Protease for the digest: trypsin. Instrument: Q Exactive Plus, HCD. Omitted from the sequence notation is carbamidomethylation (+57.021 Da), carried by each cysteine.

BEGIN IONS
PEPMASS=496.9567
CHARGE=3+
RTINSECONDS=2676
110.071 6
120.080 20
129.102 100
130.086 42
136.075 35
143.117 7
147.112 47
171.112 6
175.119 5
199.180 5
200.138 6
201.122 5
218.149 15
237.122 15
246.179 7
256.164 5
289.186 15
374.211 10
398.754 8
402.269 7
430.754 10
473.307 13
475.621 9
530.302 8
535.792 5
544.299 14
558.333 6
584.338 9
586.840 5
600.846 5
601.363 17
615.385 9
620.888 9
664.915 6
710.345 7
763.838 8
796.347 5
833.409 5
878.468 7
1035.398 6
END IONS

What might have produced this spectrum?
M[Oxidation]TKRELIQAIAAK
Confidence in the match: firm

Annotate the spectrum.
129.102 → y1-H2O
130.086 → y1-NH3
147.112 → y1
200.138 → y2-H2O
201.122 → y2-NH3
218.149 → y2
256.164 → internal-AIA
289.186 → y3
402.269 → y4
473.307 → y5
475.621 → p-CH4SO+++
544.299 → b9++
584.338 → y6-NH3
600.846 → b10++
601.363 → y6
620.888 → y11++

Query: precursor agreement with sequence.
Calc. m/z 496.9571, error -0.7 ppm.